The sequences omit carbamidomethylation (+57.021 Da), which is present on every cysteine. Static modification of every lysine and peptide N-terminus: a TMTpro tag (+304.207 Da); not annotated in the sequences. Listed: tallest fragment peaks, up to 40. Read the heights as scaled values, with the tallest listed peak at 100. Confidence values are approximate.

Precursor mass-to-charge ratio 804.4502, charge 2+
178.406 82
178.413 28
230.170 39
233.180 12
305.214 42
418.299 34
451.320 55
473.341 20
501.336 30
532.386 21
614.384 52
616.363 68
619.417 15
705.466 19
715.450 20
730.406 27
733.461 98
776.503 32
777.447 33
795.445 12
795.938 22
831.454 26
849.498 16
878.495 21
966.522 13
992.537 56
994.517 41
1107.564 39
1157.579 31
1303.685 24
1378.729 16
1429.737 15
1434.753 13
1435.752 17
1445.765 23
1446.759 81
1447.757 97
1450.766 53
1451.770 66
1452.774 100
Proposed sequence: PVDNTYYK
Match confidence: firm, 99%
Mods: only the fixed ones; Formula: C62[13C]14H116N12[15N]4O21; Monoisotopic mass: 1606.8852 Da; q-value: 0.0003; Species: Homo sapiens; Measured neutral mass: 1606.886 Da; Stretches of unproven order: P1-V2
Explained peaks:
178.406 82 ?
178.413 28 ?
230.170 39 ?
233.180 12 ?
305.214 42 tag ion
418.299 34 ?
451.320 55 y1
473.341 20 a2
501.336 30 b2
532.386 21 ?
614.384 52 y2
616.363 68 b3
619.417 15 ?
705.466 19 ?
715.450 20 ?
730.406 27 b4
733.461 98 ?
776.503 32 ?
777.447 33 y3
795.445 12 precursor-H2O 2+
795.938 22 precursor-NH3 2+
831.454 26 b5
849.498 16 ?
878.495 21 y4
966.522 13 a6
992.537 56 y5
994.517 41 b6
1107.564 39 y6
1157.579 31 b7
1303.685 24 ?
1378.729 16 ?
1429.737 15 ?
1434.753 13 ?
1435.752 17 ?
1445.765 23 ?
1446.759 81 ?
1447.757 97 ?
1450.766 53 ?
1451.770 66 ?
1452.774 100 ?

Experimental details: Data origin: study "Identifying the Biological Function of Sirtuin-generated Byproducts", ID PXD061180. The sample under study is from Homo sapiens. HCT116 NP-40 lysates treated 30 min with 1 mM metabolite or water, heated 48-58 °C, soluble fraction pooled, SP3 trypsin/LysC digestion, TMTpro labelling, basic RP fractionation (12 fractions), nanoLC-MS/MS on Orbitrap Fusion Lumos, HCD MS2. Conditions of this sample: strain: HCT116; material: cell lysate; extract: soluble fraction after 48-58 °C heat gradient; multiplexed treatments: water control, O-acetyl-ADP-ribose, ADP-ribose, nicotinamide, NAD, AMP (1 mM each). The digesting enzyme was trypsin. Instrument = Orbitrap Fusion Lumos; fragmentation = HCD.